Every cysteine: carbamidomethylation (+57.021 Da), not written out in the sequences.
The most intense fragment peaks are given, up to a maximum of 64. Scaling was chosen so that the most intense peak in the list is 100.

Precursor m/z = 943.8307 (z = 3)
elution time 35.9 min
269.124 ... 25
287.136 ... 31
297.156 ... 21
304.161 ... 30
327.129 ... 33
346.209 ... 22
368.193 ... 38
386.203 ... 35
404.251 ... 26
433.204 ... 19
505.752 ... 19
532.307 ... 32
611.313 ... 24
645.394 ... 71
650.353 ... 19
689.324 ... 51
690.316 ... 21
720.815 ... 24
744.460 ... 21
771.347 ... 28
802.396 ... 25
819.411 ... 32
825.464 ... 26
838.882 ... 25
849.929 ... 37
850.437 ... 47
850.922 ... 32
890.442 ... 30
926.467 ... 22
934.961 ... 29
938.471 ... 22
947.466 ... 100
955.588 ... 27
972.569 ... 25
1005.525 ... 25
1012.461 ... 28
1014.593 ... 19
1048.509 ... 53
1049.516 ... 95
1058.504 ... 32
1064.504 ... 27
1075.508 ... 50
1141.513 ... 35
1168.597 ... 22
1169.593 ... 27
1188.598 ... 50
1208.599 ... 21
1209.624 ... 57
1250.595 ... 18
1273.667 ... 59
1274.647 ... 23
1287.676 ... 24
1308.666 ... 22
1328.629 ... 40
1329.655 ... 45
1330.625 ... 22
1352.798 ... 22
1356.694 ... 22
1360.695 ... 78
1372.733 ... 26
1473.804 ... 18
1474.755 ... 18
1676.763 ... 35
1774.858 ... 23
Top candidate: ANTVIGSSIVIDGEISGDEDLVIQGTVK, good, 90%
Elemental formula: C121H205N31O46
Theoretical neutral mass: 2828.4655 Da
Precursor error: +1.7 ppm
Intensity explained: 24%
Bonds covered: 11 of 27
Taxon: Myxococcus xanthus
Observed mass: 2828.470 Da
Stretches of unproven order: A1-T3, I5-I11, D12-E14, G17-E19, D20-L21, G25-K28
Fragment assignments: 269.12 = b3-H2O+, 287.14 = b3+, 368.19 = b4-H2O+, 386.20 = b4+, 404.25 = y4+, 532.31 = y5+, 645.39 = y6+, 744.46 = y7+, 972.57 = y9+, 1273.67 = y12+, 1356.69 = b14+, 1360.70 = y13+, 1473.80 = y14+, 1774.86 = y17+

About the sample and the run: Sample organism: Myxococcus xanthus DK 1622. Conditions of this sample: strain: DK1622 background; material: cells. Proteins were cut into peptides with trypsin. Run on Orbitrap Exploris 480, fragmented with HCD.